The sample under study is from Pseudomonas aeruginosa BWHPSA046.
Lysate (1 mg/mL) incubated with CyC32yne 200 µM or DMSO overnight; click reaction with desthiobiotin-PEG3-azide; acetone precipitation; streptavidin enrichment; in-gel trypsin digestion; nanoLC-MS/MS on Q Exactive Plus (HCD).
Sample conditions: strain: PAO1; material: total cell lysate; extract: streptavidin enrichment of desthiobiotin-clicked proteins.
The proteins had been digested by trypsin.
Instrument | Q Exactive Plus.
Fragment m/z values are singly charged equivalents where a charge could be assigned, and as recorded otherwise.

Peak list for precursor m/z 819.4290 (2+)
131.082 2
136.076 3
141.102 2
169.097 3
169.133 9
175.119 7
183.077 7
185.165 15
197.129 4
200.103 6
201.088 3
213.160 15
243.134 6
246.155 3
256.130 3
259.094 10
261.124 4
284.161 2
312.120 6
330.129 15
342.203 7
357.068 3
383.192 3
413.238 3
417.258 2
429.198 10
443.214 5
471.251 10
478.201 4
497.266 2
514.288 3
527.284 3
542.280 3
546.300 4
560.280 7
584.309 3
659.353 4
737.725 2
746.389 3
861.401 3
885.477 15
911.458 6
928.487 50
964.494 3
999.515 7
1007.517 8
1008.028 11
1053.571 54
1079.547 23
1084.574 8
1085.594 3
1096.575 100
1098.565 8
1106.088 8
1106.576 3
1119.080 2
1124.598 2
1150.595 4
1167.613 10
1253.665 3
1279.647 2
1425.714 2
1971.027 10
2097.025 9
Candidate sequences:
1. VIEEAPAPGIDEK[Carbamyl]AR, highly likely, 90%
Theoretical neutral mass: 1636.8420 Da
Cleavages seen: 10 of 14
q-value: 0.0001
From protein: Biotin carboxylase (accC, P37798)
Protein's organism: Pseudomonas aeruginosa
Measured neutral mass: 1636.843 Da
Order not shown by the fragments: V1-I2, P8-D11
What each peak is:
m/z 175.119: y1
m/z 246.155: y2
m/z 417.258: y3
m/z 546.300: y4
m/z 928.487: y8
m/z 999.515: y9
m/z 1096.575: y10
m/z 1167.613: y11
m/z 584.309: y11 2+
m/z 1425.714: y13
m/z 213.160: b2
m/z 342.203: b3
m/z 471.251: b4
m/z 542.280: b5
m/z 911.458: y8-NH3
m/z 1079.547: y10-NH3
m/z 1150.595: y11-NH3
m/z 185.165: a2
m/z 514.288: a5
m/z 141.102: AP-CO internal
m/z 169.097: AP internal
m/z 183.077: EA-H2O internal
m/z 201.088: EA internal
m/z 243.134: IE internal
m/z 259.094: EE internal
m/z 312.120: EEA-H2O internal
m/z 330.129: EEA internal
m/z 383.192: PGID internal
m/z 443.214: IEEA internal